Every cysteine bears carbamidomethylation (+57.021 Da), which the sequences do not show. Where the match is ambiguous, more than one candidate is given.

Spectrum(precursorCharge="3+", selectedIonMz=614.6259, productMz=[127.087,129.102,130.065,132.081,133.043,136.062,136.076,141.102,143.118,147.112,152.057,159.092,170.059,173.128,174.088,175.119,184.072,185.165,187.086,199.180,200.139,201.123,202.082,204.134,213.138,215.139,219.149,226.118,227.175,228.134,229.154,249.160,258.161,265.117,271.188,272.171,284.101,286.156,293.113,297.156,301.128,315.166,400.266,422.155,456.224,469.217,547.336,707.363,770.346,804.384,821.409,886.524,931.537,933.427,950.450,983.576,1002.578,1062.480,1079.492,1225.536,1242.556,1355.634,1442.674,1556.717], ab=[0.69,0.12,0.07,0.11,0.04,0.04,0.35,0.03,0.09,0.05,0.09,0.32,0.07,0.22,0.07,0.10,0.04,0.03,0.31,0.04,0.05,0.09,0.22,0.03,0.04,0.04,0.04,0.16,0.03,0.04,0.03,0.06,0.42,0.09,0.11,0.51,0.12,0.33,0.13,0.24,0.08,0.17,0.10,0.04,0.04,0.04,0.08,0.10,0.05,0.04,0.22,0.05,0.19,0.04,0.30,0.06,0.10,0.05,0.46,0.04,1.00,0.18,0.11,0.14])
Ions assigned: y1 = 175.119; y2 = 272.171; y3 = 400.266; y4 = 547.336; y5 = 707.363; y6 = 821.409; y7 = 950.450; y8 = 1079.492; y9 = 1242.556; y10 = 1355.634; y11 = 1442.674; y12 = 1556.717; b2 = 286.156; y6-NH3 = 804.384; y7-NH3 = 933.427; y9-NH3 = 1225.536; y12-NH3²⁺ = 770.346; b4-H2O = 469.217; a2 = 258.161; int. SI-CO = 173.128; int. NS-CO = 174.088; int. NS-H2O = 184.072; int. SI = 201.123; int. NS = 202.082; int. YE-CO = 265.117; int. YE = 293.113; int. NSI-H2O = 297.156; int. WN = 301.128; int. NSI = 315.166; int. YEE = 422.155; imm(C(cam)) = 133.043; imm(Y) = 136.076; imm(W) = 159.092
Top candidate: VWNSIYEENCFKPR (confidence 0.98)
Calculated monoisotopic mass: 1840.8567 Da | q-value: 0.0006 | Protein match: ERO1-like protein beta (Ero1b, Q8R2E9) | Position in protein: 198-211 | Taxon: Mus musculus | Neutral mass: 1840.856 Da | Residues the ladder does not order: V1-W2

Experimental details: The biological material was derived from Mus musculus. Digestion of the proteins employed trypsin. Spectra were acquired on timsTOF. The software merged each recognised isotope cluster into one peak at charge 1.